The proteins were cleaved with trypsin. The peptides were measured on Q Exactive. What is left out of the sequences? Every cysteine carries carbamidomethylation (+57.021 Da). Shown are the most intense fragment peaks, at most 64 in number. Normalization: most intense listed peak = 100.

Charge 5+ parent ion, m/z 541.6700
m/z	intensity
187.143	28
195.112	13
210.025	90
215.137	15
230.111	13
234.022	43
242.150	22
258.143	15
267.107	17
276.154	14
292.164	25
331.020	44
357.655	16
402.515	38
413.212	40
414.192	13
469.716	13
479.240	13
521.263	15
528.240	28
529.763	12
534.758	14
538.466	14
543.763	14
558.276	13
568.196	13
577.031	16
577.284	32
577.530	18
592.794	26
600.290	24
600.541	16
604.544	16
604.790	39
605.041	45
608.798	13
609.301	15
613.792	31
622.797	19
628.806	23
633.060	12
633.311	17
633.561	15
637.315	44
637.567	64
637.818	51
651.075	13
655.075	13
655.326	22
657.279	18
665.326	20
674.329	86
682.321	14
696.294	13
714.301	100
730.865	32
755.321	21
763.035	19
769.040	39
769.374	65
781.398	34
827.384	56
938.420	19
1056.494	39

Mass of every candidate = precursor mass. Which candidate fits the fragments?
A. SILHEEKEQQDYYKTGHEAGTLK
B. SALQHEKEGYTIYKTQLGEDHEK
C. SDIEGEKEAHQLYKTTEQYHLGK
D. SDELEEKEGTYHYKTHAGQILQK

Answer: B

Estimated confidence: 99%
Peaks accounted for: y2-18 258.143, y2 276.154, y6^2+ 357.655, y3 413.212, y7^2+ 414.192, y8-17^2+ 469.716, y13^3+ 521.263, y4 528.240, y10^2+ 592.794, b11-18^2+ 613.792, b11^2+ 622.797, y5 657.279, y11-18^2+ 665.326, y11^2+ 674.329, y6-18 696.294, y6 714.301, y12^2+ 730.865, y19^3+ 769.040, y19^3+ iso1 769.374, y13^2+ 781.398, y7 827.384, y8-17 938.420, y9 1056.494